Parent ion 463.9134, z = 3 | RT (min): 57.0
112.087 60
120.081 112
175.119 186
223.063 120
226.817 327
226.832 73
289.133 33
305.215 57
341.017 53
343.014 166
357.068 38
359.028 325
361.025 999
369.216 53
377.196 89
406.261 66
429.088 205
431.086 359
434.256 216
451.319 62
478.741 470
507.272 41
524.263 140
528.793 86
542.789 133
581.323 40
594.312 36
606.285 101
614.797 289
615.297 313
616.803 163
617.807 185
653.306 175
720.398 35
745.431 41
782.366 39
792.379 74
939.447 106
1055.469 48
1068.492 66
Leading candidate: [+304.2071]-EFREFAMR
Probability correct: 99%
Other contenders: -
Chemical formula: C56[13C]7H97N15[15N]2O16S; Monoisotopic mass: 1388.7195 Da; Precursor mass error: -0.8 ppm; Backbone bonds with an ion: 7 of 7; Observed mass: 1388.718 Da; Order not fixed by the main ion series: none
Assignments:
y1 175.119
y3 377.196
y4 524.263
y5 653.306
y7^2 478.741
b1 434.256
b2 581.323
b3^2 369.216
b5^2 507.272
b6^2 542.789
y2-NH3 289.133
y6-NH3 792.379
y7-NH3 939.447
b3-NH3 720.398
a1 406.261
immonium R-NH3 112.087
immonium F 120.081
intact tag 305.215

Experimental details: The peptides result from digestion with trypsin. The mass spectrometer used for acquisition was Orbitrap Fusion Lumos.